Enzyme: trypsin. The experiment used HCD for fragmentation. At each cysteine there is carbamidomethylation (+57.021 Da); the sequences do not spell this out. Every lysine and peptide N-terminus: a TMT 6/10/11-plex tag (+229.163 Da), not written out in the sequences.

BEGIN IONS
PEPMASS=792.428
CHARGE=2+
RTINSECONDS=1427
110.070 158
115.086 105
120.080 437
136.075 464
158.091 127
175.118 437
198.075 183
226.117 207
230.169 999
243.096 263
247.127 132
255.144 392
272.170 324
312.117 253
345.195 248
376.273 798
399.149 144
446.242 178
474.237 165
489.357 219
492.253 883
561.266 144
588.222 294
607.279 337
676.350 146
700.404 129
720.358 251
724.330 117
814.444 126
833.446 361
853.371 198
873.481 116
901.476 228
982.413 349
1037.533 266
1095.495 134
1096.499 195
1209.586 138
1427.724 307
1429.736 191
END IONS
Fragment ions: 136.08 = immonium Y | 230.17 = cleaved tag | 345.20 = b_1 | 376.27 = y_1 | 446.24 = a_2 | 474.24 = b_2 | 489.36 = y_2 | 561.27 = b_3 | 724.33 = b_4 | 853.37 = b_5 | 982.41 = b_6 | 1095.50 = b_7
Peptide call: DESYEELLK - 0.99
Cleavages seen: 8 of 8
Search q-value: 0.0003
Neutral mass: 1582.841 Da
Order taken from the database: none